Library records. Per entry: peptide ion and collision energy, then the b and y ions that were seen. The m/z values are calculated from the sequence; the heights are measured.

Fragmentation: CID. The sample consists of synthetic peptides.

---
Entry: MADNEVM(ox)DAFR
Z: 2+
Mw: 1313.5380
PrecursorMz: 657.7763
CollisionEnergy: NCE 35
mz: [203.085,318.112,322.187,377.681,393.224,432.155,442.203,499.224,508.251,556.737,561.197,592.256,660.266,754.355,807.301,883.398,922.328,993.365,997.441,1112.468,1140.434,1183.505]
rel_int: [5,11,30,1,27,6,1,5,34,31,34,34,1,100,12,26,15,15,33,42,13,9]
assignment: ["b2","b3","y2","y6 2+","y3","b4","y7 2+","y8 2+","y4","y9 2+","b5","y10 2+","b6","y6","b7","y7","b8","b9","y8","y9","b10","y10"]

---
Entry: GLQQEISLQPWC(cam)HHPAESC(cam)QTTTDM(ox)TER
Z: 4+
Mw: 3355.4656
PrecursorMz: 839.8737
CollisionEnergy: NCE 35
mz: [276.626,299.171,304.162,334.139,384.663,405.209,427.230,435.187,485.711,549.740,552.245,556.273,572.275,604.626,628.305,629.756,639.600,667.272,669.357,671.320,673.272,700.330,753.674,754.970,756.389,768.319,787.321,789.380,796.360,821.838,857.910,869.367,869.473,890.367,896.713,906.436,934.407,935.750,941.954,958.897,970.415,977.422,984.762,997.531,1006.476,1018.444,1062.794,1094.584,1098.473,1100.489,1130.007,1131.952,1180.478,1194.036,1258.504,1280.663,1295.084,1301.049,1344.565,1345.608,1401.107,1545.616,1577.753,1714.812]
rel_int: [2,7,3,1,5,4,5,10,4,11,11,14,2,5,7,5,7,49,20,8,7,8,19,19,17,100,21,16,51,100,66,70,70,5,16,6,31,21,8,6,30,19,5,21,18,10,20,4,6,4,22,6,5,28,1,3,16,3,1,6,1,1,1,1]
assignment: ["y4 2+","b3","y2","y5 2+","y6 2+","y3","b4","y7 2+","y8 2+","y9 2+","y4","b5","b14 3+","b15 3+","b16 3+","y10 2+","y16 3+","y5","b6","b17 3+","y11 2+","b18 3+","b19 3+","y18 3+","b7","y6","y19 3+","b13 2+","b20 3+","y14 2+","b14 2+","y7","b8","y15 2+","y22 3+","b15 2+","y23 3+","b24 3+","b16 2+","y16 2+","y8","y24 3+","b25 3+","b9","b17 2+","b26 3+","y26 3+","b10","y9","y27 3+","b19 2+","y18 2+","y19 2+","b20 2+","y10","b11","b22 2+","y21 2+","y22 2+","b23 2+","y23 2+","y13","b13","b14"]

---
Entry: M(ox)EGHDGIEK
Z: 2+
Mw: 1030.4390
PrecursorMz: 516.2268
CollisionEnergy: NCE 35
mz: [147.113,236.086,276.155,277.085,322.111,349.677,378.188,389.239,442.709,443.174,446.261,471.166,561.288,586.193,698.347,755.368,756.298,884.411,885.341]
rel_int: [11,4,26,16,12,5,29,8,44,44,66,75,53,78,27,100,83,17,82]
assignment: ["y1","b4 2+","y2","b2","b6 2+","y6 2+","y7 2+","y3","y8 2+","b8 2+","y4","b4","y5","b5","y6","y7","b7","y8","b8"]

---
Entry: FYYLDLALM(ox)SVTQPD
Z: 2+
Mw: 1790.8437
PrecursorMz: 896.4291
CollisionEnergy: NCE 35
mz: [311.139,359.156,460.204,474.202,559.272,587.286,646.304,702.313,793.340,815.397,886.435,906.424,977.461,999.519,1090.545,1146.554,1205.572,1233.586,1318.656,1332.654,1433.702,1481.719,1561.761,1644.783]
rel_int: [4,5,10,7,6,9,15,12,33,43,18,9,24,28,7,26,10,7,6,10,10,1,100,1]
assignment: ["b2","y3","y4","b3","y5","b4","y6","b5","y7","b6","b7","y8","y9","b8","y10","b9","y11","b10","y12","b11","b12","y13","b13","y14"]

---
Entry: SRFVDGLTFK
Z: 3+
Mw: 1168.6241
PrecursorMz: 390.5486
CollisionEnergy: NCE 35
mz: [147.113,196.108,198.118,244.140,245.642,254.660,283.171,294.181,303.156,331.666,340.684,390.219,391.209,395.229,463.753,490.277,508.313,512.267,565.334,605.304,662.326,680.361,775.410,779.430]
rel_int: [14,1,9,42,20,15,9,22,22,37,100,4,2,54,20,62,22,6,20,12,18,75,1,1]
assignment: ["y1","b3 2+","y3 2+","b2","b4 2+","y4 2+","y5 2+","y2","b5 2+","b6 2+","y6 2+","y7 2+","b3","y3","y8 2+","b4","y4","b9 2+","y5","b5","b6","y6","b7","y7"]

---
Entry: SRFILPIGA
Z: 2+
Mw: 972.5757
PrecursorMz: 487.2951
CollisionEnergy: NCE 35
mz: [147.076,244.140,252.650,260.160,309.192,357.213,391.209,414.261,442.771,470.297,504.293,583.381,617.377,714.430,730.450,827.514,884.535,886.551]
rel_int: [8,1,1,1,1,100,1,29,65,21,20,1,88,2,2,51,1,1]
assignment: ["y2","b2","b4 2+","y3","b5 2+","y4","b3","b7 2+","b8 2+","y5","b4","y6","b5","b6","y7","b7","b8","y8"]

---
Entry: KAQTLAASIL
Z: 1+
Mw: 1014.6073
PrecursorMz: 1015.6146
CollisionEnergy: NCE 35
mz: [328.198,332.218,403.255,429.246,474.292,542.330,587.376,613.367,684.404,688.424,771.436,816.483,884.520,887.520]
rel_int: [1,1,1,1,1,9,1,12,27,1,27,1,100,1]
assignment: ["b3","y3","y4","b4","y5","b5","y6","b6","b7","y7","b8","y8","b9","y9"]

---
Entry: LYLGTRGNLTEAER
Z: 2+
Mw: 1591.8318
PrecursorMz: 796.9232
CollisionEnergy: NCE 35
mz: [277.155,304.162,375.199,381.219,390.239,438.240,447.260,494.782,504.241,523.273,545.306,548.308,602.307,605.289,609.828,645.346,658.849,704.409,709.867,718.373,740.381,761.430,832.416,875.473,889.437,988.557,1045.538,1089.605,1146.586,1203.608,1218.648,1289.685,1316.692,1418.727,1479.755]
rel_int: [17,6,59,1,5,2,2,1,13,6,4,3,11,24,2,4,29,39,2,19,8,8,13,10,94,20,9,16,2,1,100,24,1,83,1]
assignment: ["b2","y2","y3","b7 2+","b3","b8 2+","b4","b9 2+","y4","y9 2+","b10 2+","b5","y11 2+","y5","b11 2+","b12 2+","y12 2+","b6","b13 2+","y6","y13 2+","b7","y7","b8","y8","b9","y9","b10","y10","y11","b11","b12","y12","b13","y13"]